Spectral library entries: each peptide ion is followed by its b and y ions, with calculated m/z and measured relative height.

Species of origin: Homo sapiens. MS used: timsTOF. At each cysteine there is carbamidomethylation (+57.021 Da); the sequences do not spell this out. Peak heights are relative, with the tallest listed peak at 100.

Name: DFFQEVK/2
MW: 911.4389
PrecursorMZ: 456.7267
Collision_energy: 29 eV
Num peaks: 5
246.181 72 y2
263.103 88 b2
375.224 96 y3
503.282 31 y4
650.351 100 y5

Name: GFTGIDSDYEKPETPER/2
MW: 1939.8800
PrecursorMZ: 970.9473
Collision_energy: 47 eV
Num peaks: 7
401.214 48 y3
502.262 54 y4
591.277 47 b6
728.357 100 y6
856.452 88 y7
1148.558 45 y9
1350.617 22 y11

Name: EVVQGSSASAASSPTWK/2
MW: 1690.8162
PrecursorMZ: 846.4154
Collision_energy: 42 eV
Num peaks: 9
513.267 100 b5
600.299 69 b6
687.331 29 b7
845.400 36 b9
847.431 81 y8
1092.532 48 y11
1161.538 39 b13
1179.564 38 y12
1236.585 72 y13

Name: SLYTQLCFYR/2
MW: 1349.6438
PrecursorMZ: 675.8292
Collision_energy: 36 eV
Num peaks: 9
364.187 42 b3
465.234 34 b4
485.251 36 y3
645.281 53 y4
706.377 30 b6
758.365 100 y5
886.424 81 y6
987.472 19 y7
1150.535 23 y8

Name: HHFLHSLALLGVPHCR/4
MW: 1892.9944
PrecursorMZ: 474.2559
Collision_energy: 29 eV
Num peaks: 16
275.125 67 b2
285.134 100 y4 2+
380.188 96 b6 2+
419.721 90 y7 2+
436.730 80 b7 2+
472.209 75 y3
472.248 9 b8 2+
535.278 63 b4
569.261 53 y4
585.333 53 b10 2+
725.351 45 y6
759.369 32 b6
838.435 49 y7
943.490 45 b8
951.519 21 y8
1056.574 19 b9

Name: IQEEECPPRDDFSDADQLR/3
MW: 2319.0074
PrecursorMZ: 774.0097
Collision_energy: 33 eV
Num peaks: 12
500.235 52 b4
531.289 68 y4
602.326 84 y5
766.360 60 y13 2+
789.308 46 b6
804.385 35 y7
846.376 100 y14 2+
886.361 60 b7
910.897 85 y15 2+
975.418 66 y16 2+
1039.940 54 y17 2+
1103.969 66 y18 2+

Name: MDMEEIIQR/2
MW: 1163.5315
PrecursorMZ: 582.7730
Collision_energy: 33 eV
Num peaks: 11
247.075 32 b2
378.115 33 b3
416.262 17 y3
507.158 19 b4
529.346 42 y4
636.200 32 b5
658.388 36 y5
749.284 8 b6
787.431 100 y6
918.471 21 y7
1033.498 25 y8

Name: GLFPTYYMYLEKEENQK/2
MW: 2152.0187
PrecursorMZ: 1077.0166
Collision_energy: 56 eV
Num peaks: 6
318.181 14 b3
518.257 67 y4
647.299 33 y5
775.394 100 y6
904.437 75 y7
1180.584 31 y9

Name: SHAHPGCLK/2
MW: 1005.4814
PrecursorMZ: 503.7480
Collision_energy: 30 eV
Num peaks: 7
225.098 100 b2
296.135 68 b3
433.194 57 b4
574.302 96 y5
711.361 40 y6
747.299 47 b7
782.398 63 y7

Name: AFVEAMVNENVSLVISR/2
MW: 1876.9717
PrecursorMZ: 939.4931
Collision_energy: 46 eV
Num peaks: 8
219.113 100 b2
474.303 89 y4
518.261 42 b5
649.301 71 b6
887.531 37 y8
1016.573 46 y9
1130.616 48 y10
1360.725 42 y12

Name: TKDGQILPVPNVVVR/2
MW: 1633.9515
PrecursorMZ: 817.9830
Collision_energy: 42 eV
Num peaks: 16
230.150 28 b2
345.177 33 b3
402.198 27 b4
472.324 28 y4
530.257 24 b5
586.367 36 y5
643.341 30 b6
683.420 24 y6
756.425 35 b7
782.488 28 y7
879.541 100 y8
952.546 48 b9
992.625 20 y9
1105.709 17 y10
1290.789 24 y12
1405.816 33 y13